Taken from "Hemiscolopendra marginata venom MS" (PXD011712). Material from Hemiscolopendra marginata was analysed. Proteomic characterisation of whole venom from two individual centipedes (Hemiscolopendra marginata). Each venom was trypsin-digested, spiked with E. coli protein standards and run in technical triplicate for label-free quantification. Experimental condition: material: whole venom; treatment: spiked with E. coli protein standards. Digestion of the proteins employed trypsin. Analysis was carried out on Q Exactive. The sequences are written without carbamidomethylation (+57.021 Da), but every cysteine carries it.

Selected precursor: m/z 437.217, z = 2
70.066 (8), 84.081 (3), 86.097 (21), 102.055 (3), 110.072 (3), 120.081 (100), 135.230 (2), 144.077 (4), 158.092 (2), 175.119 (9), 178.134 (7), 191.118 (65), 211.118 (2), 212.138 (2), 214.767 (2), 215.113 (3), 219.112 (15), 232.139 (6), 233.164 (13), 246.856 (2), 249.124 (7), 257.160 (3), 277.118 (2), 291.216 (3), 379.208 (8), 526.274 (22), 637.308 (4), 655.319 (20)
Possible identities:
1. AFEFFGR | confident, 99%
Chemical formula: C43H56N10O10; Share of listed intensity explained: 78%; Stretches of unproven order: A1-F2
Fragment annotation:
* 120.08 = imm F
* 191.12 = a2
* 526.27 = y4
* 655.32 = y5
* 219.11 = b2
* 175.12 = y1
* 379.21 = y3
* 249.12 = int. FE-CO
* 232.14 = y2
* 637.31 = y5-H2O
* 215.11 = y2-NH3
* 102.06 = imm E
* 277.12 = int. FE
* 158.09 = y1-NH3